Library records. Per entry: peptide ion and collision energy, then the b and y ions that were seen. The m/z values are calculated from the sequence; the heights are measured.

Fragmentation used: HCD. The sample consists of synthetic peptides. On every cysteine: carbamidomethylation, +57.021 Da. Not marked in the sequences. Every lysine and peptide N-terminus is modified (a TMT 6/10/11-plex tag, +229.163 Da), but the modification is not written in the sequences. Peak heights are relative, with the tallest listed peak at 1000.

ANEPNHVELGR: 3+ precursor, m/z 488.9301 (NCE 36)
[
175.119=150 y1
232.140=80 y2
301.207=100 b1
345.224=340 y3
355.701=330 y6(2+)
412.722=30 y7(2+)
415.250=260 b2
446.727=320 b6(2+)
461.249=90 y8(2+)
474.267=1000 y4
496.262=50 b7(2+)
544.293=950 b3
560.783=80 b8(2+)
573.336=930 y5
617.325=10 b9(2+)
641.346=70 b4
710.394=270 y6
755.389=840 b5
824.437=100 y7
892.447=20 b6
921.490=70 y8
]

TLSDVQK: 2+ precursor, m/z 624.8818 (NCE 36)
[
331.218=480 b1
376.276=470 y1
444.302=280 b2
504.334=280 y2
531.334=210 b3
603.403=750 y3
646.361=1000 b4
718.430=210 y4
745.429=280 b5
805.462=460 y5
873.488=230 b6
918.546=360 y6
]

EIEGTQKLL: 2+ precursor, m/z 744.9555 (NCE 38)
[
359.213=1000 b1
416.279=30 y5(2+)
472.297=320 b2
601.339=380 b3
602.444=190 y3
622.866=580 b7(2+)
658.361=110 b4
679.408=380 b8(2+)
730.502=110 y4
759.409=140 b5
831.550=50 y5
887.467=140 b6
888.572=200 y6
1017.614=170 y7
1130.698=150 y8
]

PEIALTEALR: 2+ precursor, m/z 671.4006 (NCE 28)
[
175.119=1000 y1
288.203=40 y2
359.240=810 y3
456.266=570 b2
488.283=40 y4
569.350=270 b3
589.330=90 y5
640.387=250 b4
702.414=140 y6
753.471=220 b5
773.452=210 y7
854.518=70 b6
886.536=290 y8
983.561=310 b7
1054.598=230 b8
1167.682=200 b9
]

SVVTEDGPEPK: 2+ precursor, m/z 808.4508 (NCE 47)
[
317.202=1000 b1
376.276=170 y1
416.271=630 b2
473.328=720 y2
515.339=270 b3
616.387=90 b4
699.424=40 y4
745.429=40 b5
756.445=80 y5
860.456=100 b6
871.472=10 y6
917.478=30 b7
]

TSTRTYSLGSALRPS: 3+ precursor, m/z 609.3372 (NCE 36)
[
203.103=1000 y2
331.218=95 b1
338.203=405 b4(2+)
359.204=95 y3
388.727=108 b5(2+)
418.250=81 b2
470.258=54 b6(2+)
472.288=135 y4
513.775=135 b7(2+)
519.298=135 b3
543.325=203 y5
570.317=135 b8(2+)
598.827=162 b9(2+)
630.357=230 y6
642.343=500 b10(2+)
654.357=27 y12(2+)
677.862=811 b11(2+)
687.378=932 y7
704.881=41 y13(2+)
734.404=419 b12(2+)
748.397=122 y14(2+)
800.462=284 y8
812.454=54 b13(2+)
887.495=297 y9
1050.558=81 y10
1151.605=122 y11
]

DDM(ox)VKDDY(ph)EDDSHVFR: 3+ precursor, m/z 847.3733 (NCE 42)
[
175.119=670 y1
322.187=260 y2
345.197=440 b1
421.256=150 y3
460.224=960 b2
532.297=20 b5(2+)
558.315=260 y4
589.810=30 b6(2+)
607.260=30 b3
645.347=1000 y5
647.323=60 b7(2+)
706.328=10 b4
760.374=390 y6
875.401=90 y7
890.873=20 b10(2+)
917.896=30 y12(2+)
948.387=10 b11(2+)
967.430=10 y13(2+)
1004.443=40 y8
1247.473=80 y9
1362.500=60 y10
1477.527=20 y11
]

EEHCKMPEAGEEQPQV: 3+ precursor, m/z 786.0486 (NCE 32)
[
246.145=80 y2
313.161=20 b3(2+)
343.198=690 y3
488.255=40 b2
571.805=100 b5(2+)
637.325=230 b6(2+)
685.852=30 b7(2+)
750.373=210 b8(2+)
785.892=660 b9(2+)
786.400=780 y12(2+)
814.402=90 b10(2+)
878.924=260 b11(2+)
934.945=20 y14(2+)
943.445=570 b12(2+)
999.467=30 y15(2+)
1007.474=1000 b13(2+)
1273.643=40 b6
]

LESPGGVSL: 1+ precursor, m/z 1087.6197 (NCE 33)
[
219.134=30 y2
343.254=340 b1
472.297=930 b2
529.298=340 y6
559.329=1000 b3
616.330=90 y7
656.382=30 b4
713.403=140 b5
745.373=10 y8
770.425=390 b6
869.493=410 b7
956.525=180 b8
]